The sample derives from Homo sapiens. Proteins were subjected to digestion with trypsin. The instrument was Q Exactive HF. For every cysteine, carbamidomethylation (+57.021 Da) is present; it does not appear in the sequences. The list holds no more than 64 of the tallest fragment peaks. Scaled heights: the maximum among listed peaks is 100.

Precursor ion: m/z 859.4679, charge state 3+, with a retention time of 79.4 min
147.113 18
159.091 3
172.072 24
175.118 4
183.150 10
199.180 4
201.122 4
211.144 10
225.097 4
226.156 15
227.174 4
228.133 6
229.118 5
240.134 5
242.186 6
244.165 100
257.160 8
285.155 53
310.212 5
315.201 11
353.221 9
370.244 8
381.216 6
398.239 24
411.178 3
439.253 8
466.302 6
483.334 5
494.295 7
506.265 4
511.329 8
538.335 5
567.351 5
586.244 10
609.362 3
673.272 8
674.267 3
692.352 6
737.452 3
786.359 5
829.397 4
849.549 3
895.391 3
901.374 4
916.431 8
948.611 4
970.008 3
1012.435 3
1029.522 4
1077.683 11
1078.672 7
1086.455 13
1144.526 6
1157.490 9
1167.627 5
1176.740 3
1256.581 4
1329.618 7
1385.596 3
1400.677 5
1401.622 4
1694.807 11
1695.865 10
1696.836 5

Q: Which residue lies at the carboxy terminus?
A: Residue: lysine (K).

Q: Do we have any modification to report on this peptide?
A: Nope.

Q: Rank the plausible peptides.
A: GNLLLKPIVEVAGQDISHWFDPK
Confidence in the match: confident

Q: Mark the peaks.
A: 147.11 is y1; 159.09 is imm W; 172.07 is b2; 183.15 is internal PI-CO; 199.18 is internal LL-CO; 201.12 is internal IS; 211.14 is internal PI; 225.10 is internal SH; 226.16 is y2-H2O; 227.17 is internal LL; 228.13 is internal NL; 229.12 is internal VE; 242.19 is internal LK; 244.17 is y2; 257.16 is a3; 285.16 is b3; 310.21 is internal PIV; 370.24 is a4; 381.22 is b4-NH3; 398.24 is b4; 411.18 is internal SHW; 439.25 is internal PIVE; 466.30 is b9-NH3++; 494.30 is b5-NH3; 506.27 is y4; 511.33 is b5; 586.24 is internal HWFD; 609.36 is internal PIVEVA; 692.35 is y5; 829.40 is y6; 849.55 is b8; 916.43 is y7; 948.61 is b9; 1029.52 is y8; 1077.68 is b10; 1144.53 is y9; 1176.74 is b11; 1329.62 is y11; 1400.68 is y12

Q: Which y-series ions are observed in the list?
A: y1, y2, y4, y5, y6, y7, y8, y9, y11 and y12.

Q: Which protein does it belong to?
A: Cytochrome b5 domain-containing protein 1 (CYB5D1, Q6P9G0), residues 54 to 76.